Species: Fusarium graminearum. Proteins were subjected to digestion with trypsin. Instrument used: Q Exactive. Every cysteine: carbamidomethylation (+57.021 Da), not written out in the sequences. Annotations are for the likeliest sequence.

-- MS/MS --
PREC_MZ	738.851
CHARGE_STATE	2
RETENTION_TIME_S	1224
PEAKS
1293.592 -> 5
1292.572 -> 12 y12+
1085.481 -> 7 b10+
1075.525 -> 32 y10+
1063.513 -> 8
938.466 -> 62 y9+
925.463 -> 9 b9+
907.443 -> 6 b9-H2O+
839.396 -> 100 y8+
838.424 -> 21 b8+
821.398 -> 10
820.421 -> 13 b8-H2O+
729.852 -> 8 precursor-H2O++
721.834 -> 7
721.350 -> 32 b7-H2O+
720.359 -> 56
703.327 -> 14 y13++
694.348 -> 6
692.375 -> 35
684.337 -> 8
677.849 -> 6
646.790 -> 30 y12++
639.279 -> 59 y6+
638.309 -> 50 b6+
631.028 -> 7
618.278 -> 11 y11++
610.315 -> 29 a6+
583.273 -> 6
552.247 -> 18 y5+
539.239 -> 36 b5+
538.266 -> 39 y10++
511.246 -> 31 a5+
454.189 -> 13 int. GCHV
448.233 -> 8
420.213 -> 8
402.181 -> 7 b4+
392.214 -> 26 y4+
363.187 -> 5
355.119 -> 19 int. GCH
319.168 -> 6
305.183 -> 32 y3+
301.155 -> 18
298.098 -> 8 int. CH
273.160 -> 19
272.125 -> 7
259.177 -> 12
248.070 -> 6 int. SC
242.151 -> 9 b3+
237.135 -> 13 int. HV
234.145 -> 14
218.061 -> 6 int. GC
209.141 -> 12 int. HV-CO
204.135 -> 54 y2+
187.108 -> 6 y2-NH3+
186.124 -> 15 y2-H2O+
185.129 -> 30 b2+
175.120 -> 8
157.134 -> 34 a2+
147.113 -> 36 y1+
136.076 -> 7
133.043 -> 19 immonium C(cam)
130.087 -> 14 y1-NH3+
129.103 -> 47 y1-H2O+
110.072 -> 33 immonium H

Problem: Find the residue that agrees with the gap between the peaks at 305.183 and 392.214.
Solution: The difference is 87.031, which corresponds to serine (S), residue mass 87.032.

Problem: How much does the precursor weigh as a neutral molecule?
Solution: Evaluating 2 × (m/z − 1.00728) gives 1475.687 Da.

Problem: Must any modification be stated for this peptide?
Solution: Negative.

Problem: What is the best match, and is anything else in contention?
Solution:
* ALGCHVTVSCSTGK	almost certain

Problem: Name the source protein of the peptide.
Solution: Enoyl reductase (ER) domain-containing protein (MDCFG202_LOCUS25485, A0A9N8NJE2, Gibberella zeae), residues 175 to 188; number of other genes with the same peptide: 1.

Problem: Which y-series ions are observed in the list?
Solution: y1, y2, y3, y4, y5, y6, y8, y9, y10, y11, y12 and y13.

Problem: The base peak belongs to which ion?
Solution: The peak at m/z 839.396 comes from y8+, that is, the last 8 residues (TVSCSTGK), charge 1+.